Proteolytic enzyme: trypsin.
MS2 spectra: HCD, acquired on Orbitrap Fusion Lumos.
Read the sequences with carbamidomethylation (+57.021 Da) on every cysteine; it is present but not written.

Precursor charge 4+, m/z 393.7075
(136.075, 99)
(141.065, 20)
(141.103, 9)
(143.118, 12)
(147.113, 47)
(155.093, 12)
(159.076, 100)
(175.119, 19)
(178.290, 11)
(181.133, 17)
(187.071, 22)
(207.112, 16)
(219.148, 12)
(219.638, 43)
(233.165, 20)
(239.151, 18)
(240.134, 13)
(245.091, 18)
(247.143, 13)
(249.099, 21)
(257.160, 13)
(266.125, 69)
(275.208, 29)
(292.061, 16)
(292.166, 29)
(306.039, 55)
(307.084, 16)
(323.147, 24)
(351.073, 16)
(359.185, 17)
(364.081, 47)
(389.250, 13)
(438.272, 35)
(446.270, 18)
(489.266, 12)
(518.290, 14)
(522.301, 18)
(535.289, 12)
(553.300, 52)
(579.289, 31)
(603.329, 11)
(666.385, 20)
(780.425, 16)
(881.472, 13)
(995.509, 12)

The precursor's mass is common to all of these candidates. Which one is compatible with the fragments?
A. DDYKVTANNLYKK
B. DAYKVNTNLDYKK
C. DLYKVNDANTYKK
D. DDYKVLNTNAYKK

Answer B: DAYKVNTNLDYKK. Counting the matched b and y ions gives 4 for A, 10 for B, 4 for C and 4 for D.

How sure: 99%
Fragment matches:
| m/z | ion |
|---|---|
| 136.075 | Y immonium |
| 147.113 | y1 |
| 159.076 | a2 |
| 187.071 | b2 |
| 219.638 | y3^2 |
| 275.208 | y2 |
| 292.166 | int YK |
| 438.272 | y3 |
| 535.289 | y4-H2O |
| 553.300 | y4 |
| 603.329 | y10-NH3^2 |
| 666.385 | y5 |
| 780.425 | y6 |
| 881.472 | y7 |
| 995.509 | y8 |